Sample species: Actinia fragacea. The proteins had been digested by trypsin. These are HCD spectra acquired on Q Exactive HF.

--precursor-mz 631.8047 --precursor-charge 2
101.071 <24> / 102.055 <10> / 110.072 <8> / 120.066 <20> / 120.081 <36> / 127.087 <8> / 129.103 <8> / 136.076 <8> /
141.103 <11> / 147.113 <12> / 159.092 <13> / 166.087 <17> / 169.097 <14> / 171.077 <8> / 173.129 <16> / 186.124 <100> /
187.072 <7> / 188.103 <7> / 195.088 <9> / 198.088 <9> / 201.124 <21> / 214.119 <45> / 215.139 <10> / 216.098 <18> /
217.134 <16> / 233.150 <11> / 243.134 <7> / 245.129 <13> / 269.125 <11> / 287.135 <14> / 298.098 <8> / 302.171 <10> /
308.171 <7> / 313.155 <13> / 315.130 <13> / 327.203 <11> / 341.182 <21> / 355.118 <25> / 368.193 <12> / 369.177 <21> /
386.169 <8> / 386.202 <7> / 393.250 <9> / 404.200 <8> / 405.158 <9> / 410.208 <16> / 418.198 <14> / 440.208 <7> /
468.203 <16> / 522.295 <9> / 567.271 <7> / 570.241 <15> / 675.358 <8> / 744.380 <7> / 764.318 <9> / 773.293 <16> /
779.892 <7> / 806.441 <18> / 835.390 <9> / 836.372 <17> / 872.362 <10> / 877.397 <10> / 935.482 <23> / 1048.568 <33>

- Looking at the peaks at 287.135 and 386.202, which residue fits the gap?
  The separation is 99.067, consistent with valine (V) at residue mass 99.068.

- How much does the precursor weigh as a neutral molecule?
  1261.595 Da, found by subtracting 1.00728 from the m/z and multiplying the difference by 2.

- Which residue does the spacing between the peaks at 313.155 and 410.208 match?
  The difference is 97.053, which corresponds to proline (P), residue mass 97.053.

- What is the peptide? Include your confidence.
    QSAVIGHC[+57.0215]PFF | 0.99

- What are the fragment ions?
  166.087 -> y1; 313.155 -> y2; 410.208 -> y3; 570.241 -> y4; 764.318 -> y6; 877.397 -> y7; 216.098 -> b2; 287.135 -> b3; 386.202 -> b4; 198.088 -> b2-H2O; 269.125 -> b3-H2O; 368.193 -> b4-H2O; 369.177 -> b4-NH3; 675.358 -> b7-H2O; 835.390 -> b8-H2O; 836.372 -> b8-NH3; 418.198 -> b8-H2O^2; 101.071 -> a1; 188.103 -> a2; 308.171 -> int IGH; 355.118 -> int GHC[+57.0215]; 405.158 -> int C[+57.0215]PF; 468.203 -> int IGHC[+57.0215]; 110.072 -> imm H; 120.081 -> imm F

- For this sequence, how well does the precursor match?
  The calculated m/z comes out at 631.8030, for an error of +2.7 ppm.

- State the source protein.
  Uncharacterized protein LOC116290938 (LOC116290938, A0A6P8HMQ5, Actinia tenebrosa), residues 426 to 436 (other genes whose proteins hold it: 1).